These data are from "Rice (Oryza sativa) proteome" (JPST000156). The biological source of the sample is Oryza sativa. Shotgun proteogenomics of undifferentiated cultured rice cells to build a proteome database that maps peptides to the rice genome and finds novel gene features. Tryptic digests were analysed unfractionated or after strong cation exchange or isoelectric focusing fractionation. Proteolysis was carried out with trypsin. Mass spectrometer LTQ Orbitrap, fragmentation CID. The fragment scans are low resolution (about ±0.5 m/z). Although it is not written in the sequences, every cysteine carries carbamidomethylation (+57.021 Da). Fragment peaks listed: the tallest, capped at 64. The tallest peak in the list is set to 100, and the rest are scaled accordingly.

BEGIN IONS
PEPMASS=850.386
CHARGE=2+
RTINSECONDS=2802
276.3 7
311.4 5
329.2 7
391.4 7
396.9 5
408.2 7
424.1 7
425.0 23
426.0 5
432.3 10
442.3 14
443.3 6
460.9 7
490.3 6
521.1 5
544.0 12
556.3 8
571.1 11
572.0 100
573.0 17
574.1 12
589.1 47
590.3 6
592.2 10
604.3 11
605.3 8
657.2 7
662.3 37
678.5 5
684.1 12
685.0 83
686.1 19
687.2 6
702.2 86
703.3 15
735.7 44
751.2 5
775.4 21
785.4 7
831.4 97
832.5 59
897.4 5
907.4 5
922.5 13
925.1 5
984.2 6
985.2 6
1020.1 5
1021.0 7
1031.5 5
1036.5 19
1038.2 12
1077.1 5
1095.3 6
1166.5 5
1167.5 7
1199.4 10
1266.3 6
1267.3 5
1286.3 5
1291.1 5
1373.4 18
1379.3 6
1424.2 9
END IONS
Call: YYSSYNFIGDVDTR 99%
Modified residues: none | Molecular formula: C77H106N18O26 | Matched intensity: 13% | Bond coverage: 8 of 13 | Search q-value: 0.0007 | From protein: 33 kDa secretory protein (Os08g0136800, A3BPF7) | Position in protein: 133-146 | Measured neutral mass: 1698.757 Da | Stretches of unproven order: Y1-S4, V11-D12, T13-R14
Peak labels:
662.3 y6
775.4 y7
1036.5 y9
922.5 y8
1199.4 y10
605.3 y5
276.3 y2
490.3 y4
907.4 b7-H2O
897.4 a7